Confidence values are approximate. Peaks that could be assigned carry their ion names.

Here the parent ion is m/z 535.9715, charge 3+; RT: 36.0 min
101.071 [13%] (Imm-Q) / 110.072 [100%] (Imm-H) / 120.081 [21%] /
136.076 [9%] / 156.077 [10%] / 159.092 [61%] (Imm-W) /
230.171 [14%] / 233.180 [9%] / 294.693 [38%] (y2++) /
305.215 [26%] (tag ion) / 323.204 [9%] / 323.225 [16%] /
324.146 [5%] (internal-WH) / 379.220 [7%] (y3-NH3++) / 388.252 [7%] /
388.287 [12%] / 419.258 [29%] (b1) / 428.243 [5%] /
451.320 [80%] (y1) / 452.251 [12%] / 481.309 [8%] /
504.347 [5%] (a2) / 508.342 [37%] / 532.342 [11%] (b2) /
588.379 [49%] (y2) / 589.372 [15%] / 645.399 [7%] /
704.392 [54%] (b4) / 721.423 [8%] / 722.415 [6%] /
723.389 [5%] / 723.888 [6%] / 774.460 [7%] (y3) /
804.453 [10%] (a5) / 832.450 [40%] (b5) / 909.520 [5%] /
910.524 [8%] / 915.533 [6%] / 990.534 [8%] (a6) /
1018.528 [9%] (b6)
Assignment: (+304.21)-NLGDQWHK(+304.21)
Probability: 99%
Modifications: a TMTpro tag on the N-terminus and a TMTpro tag on K8 | Elemental formula: C60[13C]14H114N16[15N]4O19 | Calculated monoisotopic mass: 1604.8920 Da | Precursor error: +0.4 ppm | Matched intensity: 70% | Backbone bonds with an ion: 6 of 7 | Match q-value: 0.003 | From protein: Ribose-5-phosphate isomerase (RPIA, P49247) | Protein positions: 204-211 | Precursor neutral mass: 1604.893 Da

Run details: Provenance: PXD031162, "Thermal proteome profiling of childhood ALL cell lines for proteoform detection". Sample organism: Homo sapiens. The sample: material: cells; health: childhood B cell precursor acute lymphoblastic leukemia; extract: soluble protein after heat treatment; fraction: 55. Protein digestion was performed with trypsin. The mass spectrometer used was Q Exactive HF, with HCD as the fragmentation method.